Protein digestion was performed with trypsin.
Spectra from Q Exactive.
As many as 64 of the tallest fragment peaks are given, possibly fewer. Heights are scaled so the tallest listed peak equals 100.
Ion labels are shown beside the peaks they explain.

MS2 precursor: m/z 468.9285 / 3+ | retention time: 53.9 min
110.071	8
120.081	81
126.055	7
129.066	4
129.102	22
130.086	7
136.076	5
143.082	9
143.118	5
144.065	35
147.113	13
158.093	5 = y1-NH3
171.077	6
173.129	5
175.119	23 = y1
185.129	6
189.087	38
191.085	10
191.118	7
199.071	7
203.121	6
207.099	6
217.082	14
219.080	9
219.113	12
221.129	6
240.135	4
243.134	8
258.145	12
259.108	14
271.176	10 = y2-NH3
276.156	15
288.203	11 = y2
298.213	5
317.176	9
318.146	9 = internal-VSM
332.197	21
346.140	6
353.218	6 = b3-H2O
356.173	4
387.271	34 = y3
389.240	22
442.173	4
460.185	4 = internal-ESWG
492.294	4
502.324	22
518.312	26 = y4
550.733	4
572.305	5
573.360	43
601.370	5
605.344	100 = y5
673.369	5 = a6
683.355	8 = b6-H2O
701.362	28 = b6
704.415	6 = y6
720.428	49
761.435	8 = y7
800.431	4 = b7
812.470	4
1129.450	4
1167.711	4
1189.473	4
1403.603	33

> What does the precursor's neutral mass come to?
The value is 1403.764 Da, the product of (m/z − 1.00728) and 3.

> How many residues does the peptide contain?
It contains 12 residues.

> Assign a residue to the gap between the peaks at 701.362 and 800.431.
The difference is 99.069, which corresponds to valine (V), residue mass 99.068.

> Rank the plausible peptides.
KLESWGVSMVLR [0.95]
Probable second peptide in the scan: DTFALLEK/2 at m/z 468.76, with y1 147.113, b2 217.082, y2 276.156, y3 389.240, y4 502.324, y5 573.360, y6 720.428